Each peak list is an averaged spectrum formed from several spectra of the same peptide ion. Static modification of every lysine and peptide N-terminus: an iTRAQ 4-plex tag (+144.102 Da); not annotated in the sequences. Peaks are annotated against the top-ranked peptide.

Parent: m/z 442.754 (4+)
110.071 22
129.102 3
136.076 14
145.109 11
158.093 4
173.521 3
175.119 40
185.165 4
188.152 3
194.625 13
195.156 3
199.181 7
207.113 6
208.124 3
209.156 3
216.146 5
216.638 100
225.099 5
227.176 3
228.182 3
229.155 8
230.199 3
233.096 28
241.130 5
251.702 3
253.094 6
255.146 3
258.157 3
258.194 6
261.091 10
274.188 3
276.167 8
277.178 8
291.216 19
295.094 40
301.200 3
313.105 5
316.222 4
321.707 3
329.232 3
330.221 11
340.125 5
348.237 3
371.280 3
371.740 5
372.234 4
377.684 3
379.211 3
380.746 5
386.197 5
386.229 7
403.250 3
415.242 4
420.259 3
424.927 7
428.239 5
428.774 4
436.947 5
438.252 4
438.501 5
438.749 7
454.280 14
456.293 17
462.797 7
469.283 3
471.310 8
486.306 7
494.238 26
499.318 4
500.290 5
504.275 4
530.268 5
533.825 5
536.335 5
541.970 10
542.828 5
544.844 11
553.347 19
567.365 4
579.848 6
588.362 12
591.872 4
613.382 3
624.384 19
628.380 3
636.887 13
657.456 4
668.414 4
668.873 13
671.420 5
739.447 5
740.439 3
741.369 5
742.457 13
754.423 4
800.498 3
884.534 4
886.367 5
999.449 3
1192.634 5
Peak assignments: y1 175.119; y3^2+ 216.638; y6^2+ 386.197; y10^3+ 428.239; y12^3+ 504.275; b1 258.194; b2 371.280; b3 486.306; b4^2+ 321.707; b5^2+ 386.229; b6 884.534; b7^2+ 499.318; b8^2+ 542.828; b10^2+ 668.873; y1-17 158.093; y3-17 415.242; y3-17^2+ 208.124; y4-17 530.268; y6-17^2+ 377.684; b5-17 754.423; b8-18^2+ 533.825; a1 230.199; precursor-18^4+ 438.252; precursor-17^4+ 438.501; internal SHD 340.125; H immonium 110.071; tag ion 145.109; precursor-17^4+ 13C 438.749
Proposed peptide: LIDREIISHDTRR (very strong)
Modified residues: only the fixed ones
Molecular formula: C72[13C]3H130N25[15N]O23
Calculated monoisotopic mass: 1766.9873 Da
Stretches of unproven order: H9-D10, T11-R12

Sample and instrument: Source species: Plasmodium falciparum. The fragments were produced by HCD.